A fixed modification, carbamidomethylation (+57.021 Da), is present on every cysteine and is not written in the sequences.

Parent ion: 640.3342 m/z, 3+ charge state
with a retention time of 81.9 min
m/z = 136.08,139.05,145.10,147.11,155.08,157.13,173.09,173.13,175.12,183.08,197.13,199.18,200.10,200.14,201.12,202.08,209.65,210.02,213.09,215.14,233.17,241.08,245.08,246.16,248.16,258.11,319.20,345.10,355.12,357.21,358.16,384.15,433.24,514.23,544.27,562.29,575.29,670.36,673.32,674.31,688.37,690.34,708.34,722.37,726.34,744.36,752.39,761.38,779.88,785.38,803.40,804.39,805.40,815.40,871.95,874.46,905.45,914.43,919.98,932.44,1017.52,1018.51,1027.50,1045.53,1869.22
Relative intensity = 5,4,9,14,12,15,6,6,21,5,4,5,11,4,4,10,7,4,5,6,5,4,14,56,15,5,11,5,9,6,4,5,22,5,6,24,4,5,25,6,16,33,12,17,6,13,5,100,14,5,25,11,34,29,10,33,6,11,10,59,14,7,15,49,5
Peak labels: 147.11 is y1 +K | 248.16 is y2 +T | 319.20 is y3 +A | 433.24 is y4 +N | 562.29 is y5 +E | 690.34 is y6 +Q | 761.38 is y7 +A | 874.46 is y8 +I | 357.21 is b3 +KLD | 575.29 is b5 +MS | 688.37 is b6 +L | 803.40 is b7 +D | 932.44 is b8 +E | 1045.53 is b9 +L | 544.27 is y5-H2O | 673.32 is y6-NH3 | 744.36 is y7-NH3 | 670.36 is b6-H2O | 785.38 is b7-H2O | 914.43 is b8-H2O | 145.10 is int AT-CO | 155.08 is int AT-H2O | 173.09 is int AT | 173.13 is int SL-CO | 200.10 is int AQ | 201.12 is int SL | 245.08 is int DE | 258.11 is int QE | 358.16 is int LDE
Peptide matches:
1) KLDMSLDELIAQENATK [confident, 99%]
PTMs: none | Molecular formula: C81H139N21O30S | Error: +4.7 ppm | Bond coverage: 13 of 16 | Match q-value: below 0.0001 | From protein: RNA binding protein, putative (BN1205_107270, B9PZC9) | Protein's organism: Toxoplasma gondii | Precursor neutral mass: 1917.981 Da | Residues whose order the peaks leave open: K1-D3, M4-S5

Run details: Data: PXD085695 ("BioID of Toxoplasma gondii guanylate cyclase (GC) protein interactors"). Species: Toxoplasma gondii RH. The study looks for proteins that interact with the Toxoplasma gondii guanylate cyclase (GC) complex using BioID proximity labeling. Tachyzoites expressing endogenously tagged GC-BirA-3HA and parental untagged tachyzoites were labeled with biotin, and biotinylated proteins were captured on streptavidin beads and identified by LC-MS/MS, with two biological replicates per line. Sample details: strain: RH; material: tachyzoites (purified from human foreskin fibroblasts); treatment: biotin 160 µM; time: 18 h; medium: D10 medium on human foreskin fibroblasts; extract: streptavidin pull-down of biotinylated proteins, on-bead trypsin digest. Proteolytic enzyme: trypsin. The data come from Q Exactive.